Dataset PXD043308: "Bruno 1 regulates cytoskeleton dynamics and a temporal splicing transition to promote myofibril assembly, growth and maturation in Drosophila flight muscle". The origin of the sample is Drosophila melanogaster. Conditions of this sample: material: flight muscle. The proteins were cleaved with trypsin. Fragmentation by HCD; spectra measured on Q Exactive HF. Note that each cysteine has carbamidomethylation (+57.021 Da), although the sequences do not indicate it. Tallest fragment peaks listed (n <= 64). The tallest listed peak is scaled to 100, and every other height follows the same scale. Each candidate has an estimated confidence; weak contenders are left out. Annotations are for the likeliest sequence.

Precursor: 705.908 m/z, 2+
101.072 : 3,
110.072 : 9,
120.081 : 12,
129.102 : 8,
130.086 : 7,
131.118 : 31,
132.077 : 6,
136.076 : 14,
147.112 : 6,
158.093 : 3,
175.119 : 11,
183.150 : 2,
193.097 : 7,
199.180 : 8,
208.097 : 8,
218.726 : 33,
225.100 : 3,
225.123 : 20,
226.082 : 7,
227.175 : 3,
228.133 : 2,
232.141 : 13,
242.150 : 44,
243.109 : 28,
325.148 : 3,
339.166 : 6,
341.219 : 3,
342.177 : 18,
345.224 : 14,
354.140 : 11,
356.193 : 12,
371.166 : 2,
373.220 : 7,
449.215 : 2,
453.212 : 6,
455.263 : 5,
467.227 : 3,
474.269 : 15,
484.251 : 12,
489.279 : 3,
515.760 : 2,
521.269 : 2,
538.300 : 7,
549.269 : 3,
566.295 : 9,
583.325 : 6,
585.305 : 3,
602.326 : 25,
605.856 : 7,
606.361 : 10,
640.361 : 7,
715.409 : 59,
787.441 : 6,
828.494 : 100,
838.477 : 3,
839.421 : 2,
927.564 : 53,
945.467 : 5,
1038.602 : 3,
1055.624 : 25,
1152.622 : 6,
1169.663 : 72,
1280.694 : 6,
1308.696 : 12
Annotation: 101.072 imm. Q, 158.093 y1-NH3, 175.119 y1, 199.180 int. IL-CO, 225.123 b2-NH3, 227.175 int. IL, 228.133 int. QV, 232.141 y2, 242.150 b2, 243.109 int. QN, 339.166 b3-NH3, 341.219 int. QVI, 342.177 int. NQV, 345.224 y3, 356.193 b3, 371.166 int. QNQ, 455.263 int. NQVI, 467.227 b4-NH3, 474.269 y4, 484.251 b4, 566.295 b5-NH3, 583.325 b5, 585.305 y5-NH3, 602.326 y5, 640.361 y11-H2O++, 715.409 y6, 828.494 y7, 927.564 y8, 1038.602 y9-NH3, 1055.624 y9, 1169.663 y10, 1280.694 y11-NH3
Best match: LQNQVILQELGR
Posterior probability: 99%
Theoretical neutral mass: 1409.7991 Da; Matched intensity: 70%; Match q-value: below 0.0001; Protein match: Microsomal triacylglycerol transfer protein (Mtp, Q9VIH3)